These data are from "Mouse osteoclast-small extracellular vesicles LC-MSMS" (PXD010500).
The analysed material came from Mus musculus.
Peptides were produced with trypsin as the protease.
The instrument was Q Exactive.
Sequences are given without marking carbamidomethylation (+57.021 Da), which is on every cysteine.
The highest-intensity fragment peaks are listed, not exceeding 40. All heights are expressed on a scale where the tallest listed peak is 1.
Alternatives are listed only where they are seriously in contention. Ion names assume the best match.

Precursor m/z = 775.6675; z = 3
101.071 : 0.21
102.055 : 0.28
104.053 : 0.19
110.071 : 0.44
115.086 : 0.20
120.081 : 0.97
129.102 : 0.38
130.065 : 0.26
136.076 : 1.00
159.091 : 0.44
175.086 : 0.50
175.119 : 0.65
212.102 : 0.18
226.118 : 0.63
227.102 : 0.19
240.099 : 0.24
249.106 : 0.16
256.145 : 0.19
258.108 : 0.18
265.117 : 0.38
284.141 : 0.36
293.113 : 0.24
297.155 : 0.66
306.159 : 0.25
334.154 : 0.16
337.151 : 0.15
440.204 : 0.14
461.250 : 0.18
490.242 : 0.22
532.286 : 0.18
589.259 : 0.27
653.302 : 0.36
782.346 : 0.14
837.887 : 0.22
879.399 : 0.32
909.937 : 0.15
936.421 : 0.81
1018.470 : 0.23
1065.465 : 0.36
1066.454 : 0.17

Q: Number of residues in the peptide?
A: The peptide is 18 residues long.

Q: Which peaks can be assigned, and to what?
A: y1 (175.119); y3 (490.242); y4 (653.302); y5 (782.346); y6 (879.399); y6^2 (440.204); y7 (936.421); y8 (1065.465); b2 (293.113); b5 (589.259); a2 (265.117); int. PQ (226.118); int. EP (227.102); int. EQ-H2O (240.099); int. PW-CO (256.145); int. EQ (258.108); int. PW (284.141); int. PQA (297.155); Q immonium (101.071); E immonium (102.055); M immonium (104.053); Y immonium (136.076); W immonium (159.091)

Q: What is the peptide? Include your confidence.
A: {"YEPQAPWMEQEGPEYWER": 0.99}

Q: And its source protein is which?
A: H-2 class I histocompatibility antigen, L-D alpha chain (H2-L, P01897), residues 69 to 86; the same sequence is also encoded elsewhere (other genes: 3).

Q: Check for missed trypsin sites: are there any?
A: No missed sites.

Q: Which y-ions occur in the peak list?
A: y1, y3, y4, y5, y6, y7 and y8.